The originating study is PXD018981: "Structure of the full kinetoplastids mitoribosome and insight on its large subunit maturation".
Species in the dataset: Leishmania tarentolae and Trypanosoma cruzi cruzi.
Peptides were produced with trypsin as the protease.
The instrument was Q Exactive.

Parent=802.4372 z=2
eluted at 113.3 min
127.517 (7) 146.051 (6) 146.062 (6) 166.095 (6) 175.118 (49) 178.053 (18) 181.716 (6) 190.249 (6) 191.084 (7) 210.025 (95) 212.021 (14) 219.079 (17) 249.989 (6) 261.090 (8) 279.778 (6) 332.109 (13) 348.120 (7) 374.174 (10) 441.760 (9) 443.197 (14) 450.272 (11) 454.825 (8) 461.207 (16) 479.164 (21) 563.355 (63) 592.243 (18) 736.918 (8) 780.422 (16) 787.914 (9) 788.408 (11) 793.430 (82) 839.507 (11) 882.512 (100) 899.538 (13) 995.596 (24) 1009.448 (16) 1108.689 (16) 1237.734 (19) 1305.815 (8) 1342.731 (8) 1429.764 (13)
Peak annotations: 175.12 = y(1) | 899.54 = y(8) | 450.27 = y(8)++ | 563.36 = y(10)++ | 736.92 = y(13)++ | 219.08 = b(2) | 479.16 = b(4) | 592.24 = b(5) | 1342.73 = b(12) | 1429.76 = b(13) | 882.51 = y(8)-NH3 | 441.76 = y(8)-NH3++ | 995.60 = y(9)-NH3 | 1108.69 = y(10)-NH3 | 1237.73 = y(11)-NH3 | 332.11 = b(3)-H2O | 191.08 = a(2) | 793.43 = parent-H2O++ | 261.09 = ME internal | 348.12 = SME internal | 374.17 = MEL internal | 461.21 = SMEL internal
Call: MSMELLPLRTAVSR [0.99]
PTMs: none; Chemical formula: C68H122N20O20S2; Mass error: +0.8 ppm; Intensity explained: 66%; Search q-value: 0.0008; Stretches of unproven order: M3-E4, P7-V12